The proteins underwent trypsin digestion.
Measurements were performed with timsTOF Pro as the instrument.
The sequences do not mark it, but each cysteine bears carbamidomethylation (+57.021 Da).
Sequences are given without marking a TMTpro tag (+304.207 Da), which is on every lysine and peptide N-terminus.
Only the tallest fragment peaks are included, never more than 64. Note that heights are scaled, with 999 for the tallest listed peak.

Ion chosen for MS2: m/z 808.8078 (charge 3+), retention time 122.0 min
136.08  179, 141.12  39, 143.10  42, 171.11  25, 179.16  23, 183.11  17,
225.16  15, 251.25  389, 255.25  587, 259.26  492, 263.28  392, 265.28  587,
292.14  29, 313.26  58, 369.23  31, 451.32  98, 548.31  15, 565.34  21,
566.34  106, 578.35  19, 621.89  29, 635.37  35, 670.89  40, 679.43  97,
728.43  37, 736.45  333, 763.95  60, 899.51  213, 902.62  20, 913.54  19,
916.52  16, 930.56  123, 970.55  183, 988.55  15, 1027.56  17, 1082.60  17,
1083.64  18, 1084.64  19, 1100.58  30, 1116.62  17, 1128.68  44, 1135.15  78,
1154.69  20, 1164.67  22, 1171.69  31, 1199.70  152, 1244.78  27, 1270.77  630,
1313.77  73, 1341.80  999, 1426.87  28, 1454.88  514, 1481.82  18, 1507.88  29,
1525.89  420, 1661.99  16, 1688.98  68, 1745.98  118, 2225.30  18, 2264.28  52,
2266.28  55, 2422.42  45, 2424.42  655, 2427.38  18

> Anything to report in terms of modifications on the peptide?
No.

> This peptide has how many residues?
17 residues in total.

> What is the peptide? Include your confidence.
1. RIINEPTAAAIAYGLDK (0.99)

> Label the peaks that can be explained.
136.08,imm. Y
451.32,y1
566.34,y2
679.43,y3
736.45,y4
899.51,y5
913.54,b5-NH3
930.56,b5
970.55,y6
1083.64,y7
1084.64,y7 M+1
1128.68,b7
1154.69,y8
1199.70,b8
1341.80,b10
1426.87,a11
1454.88,b11
1507.88,b12-H2O
1525.89,b12
1688.98,b13
1745.98,b14
2424.42,prec

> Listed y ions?
y1, y2, y3, y4, y5, y6, y7 and y8.

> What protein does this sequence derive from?
Endoplasmic reticulum chaperone BiP (HSPA5, G3I8R9), residues 197 to 213 (not unique: other genes encoding it, 13).